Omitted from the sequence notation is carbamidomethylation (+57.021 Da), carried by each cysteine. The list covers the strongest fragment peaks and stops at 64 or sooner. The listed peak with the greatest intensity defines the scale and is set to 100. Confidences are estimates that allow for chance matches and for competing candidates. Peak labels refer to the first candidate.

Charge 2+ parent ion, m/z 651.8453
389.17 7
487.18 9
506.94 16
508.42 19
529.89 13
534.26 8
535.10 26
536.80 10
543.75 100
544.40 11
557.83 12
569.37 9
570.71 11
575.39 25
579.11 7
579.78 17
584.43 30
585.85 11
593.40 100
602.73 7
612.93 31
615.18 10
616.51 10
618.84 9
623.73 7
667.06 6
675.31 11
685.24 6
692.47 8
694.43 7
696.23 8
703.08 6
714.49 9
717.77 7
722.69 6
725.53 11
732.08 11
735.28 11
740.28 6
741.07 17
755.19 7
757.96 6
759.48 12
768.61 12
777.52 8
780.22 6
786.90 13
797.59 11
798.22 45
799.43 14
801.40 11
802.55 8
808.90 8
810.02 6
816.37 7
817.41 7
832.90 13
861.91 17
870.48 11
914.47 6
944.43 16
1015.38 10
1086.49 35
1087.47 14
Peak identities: 389.17 -> b3, 487.18 -> y6, 543.75 -> b11 2+, 593.40 -> b12 2+, 714.49 -> y8, 801.40 -> y9, 816.37 -> b7, 914.47 -> y10, 944.43 -> b9, 1015.38 -> b10, 1086.49 -> b11, 1087.47 -> b11 M+1
Candidate: DCLLSARGAAAVV
Confidence in the match: firm
PTMs: only the fixed ones | Mass error: -0.1 ppm | Share of listed intensity explained: 34% | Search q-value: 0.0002 | Source protein: Ran GTPase-activating protein 1 (rna1, P41391) | Organism: Schizosaccharomyces pombe | Observed mass: 1301.676 Da

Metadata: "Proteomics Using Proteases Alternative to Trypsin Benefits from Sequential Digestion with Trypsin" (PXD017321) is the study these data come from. Organism: Schizosaccharomyces pombe OY26. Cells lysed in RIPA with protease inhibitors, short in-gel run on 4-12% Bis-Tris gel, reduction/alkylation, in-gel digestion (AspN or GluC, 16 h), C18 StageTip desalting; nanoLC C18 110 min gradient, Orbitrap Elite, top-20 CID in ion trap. Digest: Asp-N. Fragmentation by CID; spectra measured on LTQ Orbitrap Elite. Fragments were measured at unit resolution, so match them within 0.5 m/z.